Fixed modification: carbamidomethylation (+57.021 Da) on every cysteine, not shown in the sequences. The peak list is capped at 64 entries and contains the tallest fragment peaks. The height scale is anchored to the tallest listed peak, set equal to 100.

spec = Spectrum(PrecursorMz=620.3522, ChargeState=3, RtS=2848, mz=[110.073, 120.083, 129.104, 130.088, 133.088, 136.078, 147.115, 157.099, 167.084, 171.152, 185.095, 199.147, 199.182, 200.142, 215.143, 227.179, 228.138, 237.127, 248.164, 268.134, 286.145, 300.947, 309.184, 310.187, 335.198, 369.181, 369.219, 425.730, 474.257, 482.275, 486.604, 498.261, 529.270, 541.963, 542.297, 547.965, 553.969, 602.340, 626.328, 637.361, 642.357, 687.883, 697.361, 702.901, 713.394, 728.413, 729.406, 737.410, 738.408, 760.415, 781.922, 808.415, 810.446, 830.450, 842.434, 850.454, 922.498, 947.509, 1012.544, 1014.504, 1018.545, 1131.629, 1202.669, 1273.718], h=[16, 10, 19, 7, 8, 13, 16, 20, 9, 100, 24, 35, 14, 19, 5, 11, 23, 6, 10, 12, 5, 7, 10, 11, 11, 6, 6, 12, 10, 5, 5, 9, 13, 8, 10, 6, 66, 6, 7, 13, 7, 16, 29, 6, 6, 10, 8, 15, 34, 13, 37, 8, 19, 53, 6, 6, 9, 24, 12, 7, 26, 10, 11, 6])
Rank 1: VVPSTTAAIAHIAQYSTK selected as M+1
Probability: 90%
Explained intensity: 70%; Cleavages seen: 16 of 17; Order not shown by the fragments: none
Annotated peaks: 110.073 [imm. H] | 129.104 [y(1)-H2O] | 130.088 [y(1)-NH3] | 136.078 [imm. Y] | 147.115 [y(1)] | 157.099 [internal PS-CO] | 167.084 [internal PS-H2O] | 171.152 [a(2)] | 185.095 [internal PS] | 199.147 [b(2)] | 248.164 [y(2)] | 268.134 [internal PST-H2O] | 286.145 [internal PST] | 335.198 [y(3)] | 474.257 [y(8) 2+] | 498.261 [y(4)] | 529.270 [internal PSTTAA] | 553.969 [y(16) 3+] | 626.328 [y(5)] | 637.361 [y(12) 2+] | 687.883 [y(13) 2+] | 697.361 [y(6)] | 729.406 [y(14)-H2O 2+] | 738.408 [y(14) 2+] | 781.922 [y(15) 2+] | 810.446 [y(7)] | 830.450 [y(16) 2+] | 947.509 [y(8)] | 1018.545 [y(9)] | 1131.629 [y(10)] | 1202.669 [y(11)] | 1273.718 [y(12)]

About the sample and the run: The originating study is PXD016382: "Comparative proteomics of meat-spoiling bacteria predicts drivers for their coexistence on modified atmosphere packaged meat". Experimental condition: material: bacterial cells; medium: meat simulation medium; time: exponential growth phase. Proteins were cut into peptides with trypsin. Peptides were fragmented with HCD and the spectra were recorded on Q Exactive HF-X.